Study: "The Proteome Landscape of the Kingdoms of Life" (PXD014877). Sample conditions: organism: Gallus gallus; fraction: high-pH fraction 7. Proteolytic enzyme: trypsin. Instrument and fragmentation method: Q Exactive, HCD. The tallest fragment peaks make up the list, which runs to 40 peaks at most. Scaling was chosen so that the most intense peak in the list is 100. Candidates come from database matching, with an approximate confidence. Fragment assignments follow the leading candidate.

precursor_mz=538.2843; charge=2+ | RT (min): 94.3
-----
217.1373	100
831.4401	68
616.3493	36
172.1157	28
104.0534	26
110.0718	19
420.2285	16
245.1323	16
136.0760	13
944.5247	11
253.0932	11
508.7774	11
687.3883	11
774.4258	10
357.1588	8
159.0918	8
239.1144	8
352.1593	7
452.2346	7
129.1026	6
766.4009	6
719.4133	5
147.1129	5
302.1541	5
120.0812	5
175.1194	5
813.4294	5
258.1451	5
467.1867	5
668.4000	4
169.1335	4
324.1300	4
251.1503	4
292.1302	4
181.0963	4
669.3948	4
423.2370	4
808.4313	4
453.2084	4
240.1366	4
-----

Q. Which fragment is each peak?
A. M immonium at 104.05, y1-H2O at 129.10, y1 at 147.11, a2 at 217.14, int(LGS-H2O) at 240.14, b2 at 245.13, int(LGS) at 258.15, b3 at 302.15, int(PVC[+57.0215]) at 357.16, y3 at 420.23, y5 at 616.35, y6 at 687.39, y7 at 774.43, y8-H2O at 813.43, y8 at 831.44, y9 at 944.52

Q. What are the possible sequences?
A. {"MLGSAPVC[+57.0215]LK": 0.99}

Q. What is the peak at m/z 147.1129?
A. m/z 147.1129 represents y1, namely the last residue (K), charge 1+.

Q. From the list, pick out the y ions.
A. y1, y3, y5, y6, y7, y8 and y9.